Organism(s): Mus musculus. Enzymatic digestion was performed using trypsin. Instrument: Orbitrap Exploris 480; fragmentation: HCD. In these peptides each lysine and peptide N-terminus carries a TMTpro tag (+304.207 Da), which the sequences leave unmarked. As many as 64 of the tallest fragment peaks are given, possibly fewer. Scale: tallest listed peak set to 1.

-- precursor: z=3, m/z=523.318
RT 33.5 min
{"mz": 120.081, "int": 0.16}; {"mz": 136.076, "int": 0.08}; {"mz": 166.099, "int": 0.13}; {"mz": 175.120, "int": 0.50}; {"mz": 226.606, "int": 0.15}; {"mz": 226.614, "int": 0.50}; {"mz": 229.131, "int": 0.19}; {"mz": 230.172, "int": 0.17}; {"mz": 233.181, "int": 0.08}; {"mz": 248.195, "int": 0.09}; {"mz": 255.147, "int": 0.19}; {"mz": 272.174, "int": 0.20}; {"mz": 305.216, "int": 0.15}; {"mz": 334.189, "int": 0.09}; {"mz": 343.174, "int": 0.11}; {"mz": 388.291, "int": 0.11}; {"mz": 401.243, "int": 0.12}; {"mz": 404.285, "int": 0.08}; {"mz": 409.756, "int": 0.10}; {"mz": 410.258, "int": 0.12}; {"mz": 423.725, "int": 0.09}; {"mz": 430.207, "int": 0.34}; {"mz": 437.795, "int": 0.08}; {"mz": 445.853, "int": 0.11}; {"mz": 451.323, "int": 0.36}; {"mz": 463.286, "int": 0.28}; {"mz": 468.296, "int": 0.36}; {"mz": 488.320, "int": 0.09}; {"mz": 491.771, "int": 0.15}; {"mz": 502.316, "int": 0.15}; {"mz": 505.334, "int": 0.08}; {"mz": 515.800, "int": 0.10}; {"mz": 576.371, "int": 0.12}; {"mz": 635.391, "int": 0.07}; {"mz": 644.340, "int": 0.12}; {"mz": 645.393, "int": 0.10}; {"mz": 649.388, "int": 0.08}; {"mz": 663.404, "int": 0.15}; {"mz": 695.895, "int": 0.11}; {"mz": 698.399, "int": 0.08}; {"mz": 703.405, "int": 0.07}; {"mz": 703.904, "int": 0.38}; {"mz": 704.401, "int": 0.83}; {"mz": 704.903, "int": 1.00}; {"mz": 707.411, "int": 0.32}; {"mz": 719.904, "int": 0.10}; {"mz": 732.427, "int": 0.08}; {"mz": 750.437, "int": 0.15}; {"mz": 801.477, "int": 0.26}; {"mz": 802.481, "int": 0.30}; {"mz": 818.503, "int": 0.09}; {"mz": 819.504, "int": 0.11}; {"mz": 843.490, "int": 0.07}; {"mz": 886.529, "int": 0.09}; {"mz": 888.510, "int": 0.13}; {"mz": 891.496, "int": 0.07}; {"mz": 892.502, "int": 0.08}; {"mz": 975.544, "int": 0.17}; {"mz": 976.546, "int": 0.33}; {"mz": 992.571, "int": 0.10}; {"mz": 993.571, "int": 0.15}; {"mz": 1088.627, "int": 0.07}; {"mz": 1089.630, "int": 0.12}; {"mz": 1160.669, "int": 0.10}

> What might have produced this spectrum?
SAISSPPRPVPR [very strong, 99%]

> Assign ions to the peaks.
y1: 175.120
y2: 272.174
y4: 468.296
y7: 818.503
y7²⁺: 409.756
y9: 992.571
b2: 463.286
b3: 576.371
b4: 663.404
b5: 750.437
y2-NH3: 255.147
y7-NH3: 801.477
y7-NH3²⁺: 401.243
y8-NH3: 888.510
y9-NH3: 975.544
y10-NH3: 1088.627
b4-H2O: 645.393
b5-H2O: 732.427
tag ion: 305.216

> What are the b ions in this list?
b2, b3, b4 and b5.

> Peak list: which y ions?
y1, y2, y4, y7 and y9.

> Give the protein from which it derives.
Dendrin (Ddn, Q80TS7), residues 350 to 361.

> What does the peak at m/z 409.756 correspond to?
m/z 409.756, ion y7²⁺, the last 7 residues (PPRPVPR), charge 2+.